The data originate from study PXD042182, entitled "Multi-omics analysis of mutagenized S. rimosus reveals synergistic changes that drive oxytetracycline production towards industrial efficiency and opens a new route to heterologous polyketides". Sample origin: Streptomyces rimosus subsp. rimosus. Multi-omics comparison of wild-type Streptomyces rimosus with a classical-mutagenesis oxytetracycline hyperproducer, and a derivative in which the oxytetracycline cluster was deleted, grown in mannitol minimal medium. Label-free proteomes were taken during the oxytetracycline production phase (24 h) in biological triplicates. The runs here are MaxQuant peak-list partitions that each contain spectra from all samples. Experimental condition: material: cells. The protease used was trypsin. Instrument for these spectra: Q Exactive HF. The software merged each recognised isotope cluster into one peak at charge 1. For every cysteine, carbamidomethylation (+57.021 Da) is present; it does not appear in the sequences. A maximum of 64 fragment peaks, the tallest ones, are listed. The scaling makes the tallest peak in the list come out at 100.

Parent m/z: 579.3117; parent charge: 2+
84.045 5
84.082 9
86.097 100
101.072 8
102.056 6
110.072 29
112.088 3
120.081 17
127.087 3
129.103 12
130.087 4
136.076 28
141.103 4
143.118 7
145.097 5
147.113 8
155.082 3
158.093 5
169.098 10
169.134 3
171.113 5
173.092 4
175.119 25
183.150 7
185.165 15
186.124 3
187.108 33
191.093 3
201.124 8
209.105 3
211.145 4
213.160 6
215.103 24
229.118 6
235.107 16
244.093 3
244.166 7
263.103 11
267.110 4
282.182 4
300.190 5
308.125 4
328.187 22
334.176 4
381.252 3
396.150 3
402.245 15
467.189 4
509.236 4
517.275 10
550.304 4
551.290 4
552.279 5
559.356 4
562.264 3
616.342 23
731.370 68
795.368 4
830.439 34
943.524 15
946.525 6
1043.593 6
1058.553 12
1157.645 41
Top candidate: VDLVDVDQVR
Reliability: firm, 99%
Alternatives: n/a
Mods: none; Elemental formula: C49H84N14O18; Precursor error: +0.0 ppm; Intensity explained: 58%; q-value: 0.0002; Protein match: RNA-binding protein KhpA (khpA, A0ABY3YY97); Position in protein: 70-79; Precursor neutral mass: 1156.609 Da; Order taken from the database: Q8-V9
Peak identities: 175.12 -> y1, 402.25 -> y3, 517.28 -> y4, 616.34 -> y5, 731.37 -> y6, 830.44 -> y7, 943.52 -> y8, 1058.55 -> y9, 215.10 -> b2, 328.19 -> b3, 158.09 -> y1-NH3, 187.11 -> a2, 300.19 -> a3, 185.17 -> int. LV-CO, 201.12 -> int. DL-CO, 213.16 -> int. LV, 229.12 -> int. DL, 244.09 -> int. DQ, 84.05 -> imm Q-NH3, 86.10 -> imm L/I, 101.07 -> imm Q, 112.09 -> imm R-NH3